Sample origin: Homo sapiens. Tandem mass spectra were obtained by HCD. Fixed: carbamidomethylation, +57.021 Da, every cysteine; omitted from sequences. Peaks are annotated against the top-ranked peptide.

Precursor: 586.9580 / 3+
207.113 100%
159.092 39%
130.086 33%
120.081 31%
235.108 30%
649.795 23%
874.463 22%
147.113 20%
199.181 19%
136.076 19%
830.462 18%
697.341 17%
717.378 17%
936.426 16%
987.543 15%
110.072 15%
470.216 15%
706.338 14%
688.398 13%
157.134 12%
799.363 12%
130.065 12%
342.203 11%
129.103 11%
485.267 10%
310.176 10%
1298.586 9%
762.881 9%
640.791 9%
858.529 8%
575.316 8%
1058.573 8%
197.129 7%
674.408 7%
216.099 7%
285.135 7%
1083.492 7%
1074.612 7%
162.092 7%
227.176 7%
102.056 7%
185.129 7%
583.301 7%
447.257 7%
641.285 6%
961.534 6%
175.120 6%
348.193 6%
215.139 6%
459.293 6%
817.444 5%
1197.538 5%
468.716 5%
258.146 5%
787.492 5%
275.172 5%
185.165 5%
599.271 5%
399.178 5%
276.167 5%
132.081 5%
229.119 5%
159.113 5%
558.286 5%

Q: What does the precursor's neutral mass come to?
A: Neutral mass = 3 × (m/z − 1.00728) = 1757.852 Da.

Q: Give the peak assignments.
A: 147.113 y1 +K | 310.176 y2 +Y | 799.363 y6 | 936.426 y7 +H | 468.716 y7^2 | 1083.492 y8 +F | 1197.538 y9 +N | 599.271 y9^2 | 1298.586 y10 +T | 649.795 y10^2 | 706.338 y11^2 +I | 762.881 y12^2 +L | 235.108 b2 +SF | 348.193 b3 +L | 129.103 y1-H2O | 130.086 y1-NH3 | 640.791 y10-H2O^2 | 641.285 y10-NH3^2 | 207.113 a2 | 197.129 int. IT-H2O | 199.181 int. LI-CO | 215.139 int. IT | 216.099 int. TN | 227.176 int. LI | 285.135 int. FH | 399.178 int. NFH | 102.056 imm(E) | 110.072 imm(H) | 120.081 imm(F) | 136.076 imm(Y)

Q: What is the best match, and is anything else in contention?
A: SFLITNFHTEQMYK - 99%

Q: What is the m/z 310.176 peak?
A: m/z 310.176 is identified as y2, representing the last 2 residues (YK), charge 1+.

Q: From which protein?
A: Actin-related protein 2/3 complex subunit 4 (ARPC4, P59998), residues 115 to 128.